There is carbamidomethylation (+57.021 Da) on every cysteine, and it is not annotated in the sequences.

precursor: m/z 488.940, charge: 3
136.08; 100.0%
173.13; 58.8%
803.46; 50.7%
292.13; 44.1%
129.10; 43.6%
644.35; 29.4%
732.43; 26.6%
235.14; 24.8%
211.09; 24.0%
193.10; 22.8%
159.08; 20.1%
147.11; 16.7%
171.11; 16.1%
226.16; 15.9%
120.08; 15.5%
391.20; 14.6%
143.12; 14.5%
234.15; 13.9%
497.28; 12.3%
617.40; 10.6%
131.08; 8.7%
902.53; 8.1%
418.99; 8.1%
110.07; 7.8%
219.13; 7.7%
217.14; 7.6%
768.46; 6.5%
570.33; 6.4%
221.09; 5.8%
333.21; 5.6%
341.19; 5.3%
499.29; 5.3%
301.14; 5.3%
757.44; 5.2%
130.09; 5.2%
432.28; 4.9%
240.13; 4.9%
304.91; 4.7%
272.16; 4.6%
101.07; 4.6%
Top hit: TGIGAYVAN(deam)GKVVSK
Confidence: 99%
Also possible: none
Molecular formula: C65H109N17O21
Calculated monoisotopic mass: 1463.7984 Da
Bond coverage: 10 of 14
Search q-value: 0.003
Order not shown by the fragments: T1-G2, G4-Y6, G10-K11
Fragment annotation:
m/z 136.08: imm Y
m/z 803.46: y8
m/z 292.13: internal-GAY
m/z 129.10: y1-18
m/z 732.43: y7
m/z 159.08: b2
m/z 147.11: y1
m/z 171.11: internal-GI
m/z 391.20: internal-GAYV
m/z 143.12: internal-GI-28
m/z 234.15: y2
m/z 617.40: y6
m/z 131.08: a2
m/z 902.53: y9
m/z 333.21: y3
m/z 130.09: y1-17
m/z 432.28: y4
m/z 272.16: b3

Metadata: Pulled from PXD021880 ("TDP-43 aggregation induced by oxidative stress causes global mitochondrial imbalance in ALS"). Sample species: Mus musculus. Proteins were digested with trypsin. Acquired on Q Exactive HF. Peaks come from MaxQuant's processed lists, in which most multiply charged fragments are given as 1+.